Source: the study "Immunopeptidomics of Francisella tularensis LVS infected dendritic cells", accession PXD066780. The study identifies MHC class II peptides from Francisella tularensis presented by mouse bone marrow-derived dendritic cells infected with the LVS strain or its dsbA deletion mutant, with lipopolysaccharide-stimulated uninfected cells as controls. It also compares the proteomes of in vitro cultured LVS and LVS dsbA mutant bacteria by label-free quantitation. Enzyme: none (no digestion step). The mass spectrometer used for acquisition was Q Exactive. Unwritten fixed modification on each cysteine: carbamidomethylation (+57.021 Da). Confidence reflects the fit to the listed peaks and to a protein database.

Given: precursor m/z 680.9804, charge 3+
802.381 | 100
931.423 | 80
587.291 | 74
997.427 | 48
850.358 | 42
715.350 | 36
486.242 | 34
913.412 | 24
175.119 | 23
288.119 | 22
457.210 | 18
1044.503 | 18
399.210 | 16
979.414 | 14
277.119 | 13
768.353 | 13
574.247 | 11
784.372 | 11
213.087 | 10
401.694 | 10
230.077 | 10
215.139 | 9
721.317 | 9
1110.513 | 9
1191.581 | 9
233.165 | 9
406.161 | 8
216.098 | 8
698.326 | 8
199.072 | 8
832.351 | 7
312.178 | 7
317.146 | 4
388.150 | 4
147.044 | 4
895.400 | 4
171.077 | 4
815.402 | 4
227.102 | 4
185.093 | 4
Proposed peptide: DNSKEFEFIESQTSSHR - almost certain, 99%
Elemental formula: C86H129N25O33
Calculated mass: 2039.9185 Da
Mass error: +0.4 ppm
Explained intensity: 87%
Backbone bonds with an ion: 13 of 16
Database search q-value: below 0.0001
From protein: C-type lectin domain family 7 member A (Clec7a, Q6QLQ4)
Location: 158-174
Organism: Mus musculus
Observed mass: 2039.919 Da
Order not fixed by the main ion series: D1-N2, S3-E5
Peaks accounted for:
m/z 175.119: y1
m/z 216.098: internal-SQ
m/z 230.077: b2
m/z 277.119: internal-EF
m/z 312.178: y2
m/z 317.146: internal-SQT
m/z 388.150: internal-EFE-18
m/z 399.210: y3
m/z 401.694: y7^2
m/z 406.161: internal-EFE
m/z 457.210: y8-18^2
m/z 486.242: y4
m/z 574.247: b5
m/z 587.291: y5
m/z 698.326: y6-17
m/z 715.350: y6
m/z 721.317: b6
m/z 784.372: y7-18
m/z 802.381: y7
m/z 832.351: b7-18
m/z 850.358: b7
m/z 913.412: y8-18
m/z 931.423: y8
m/z 979.414: b8-18
m/z 997.427: b8
m/z 1044.503: y9
m/z 1110.513: b9
m/z 1191.581: y10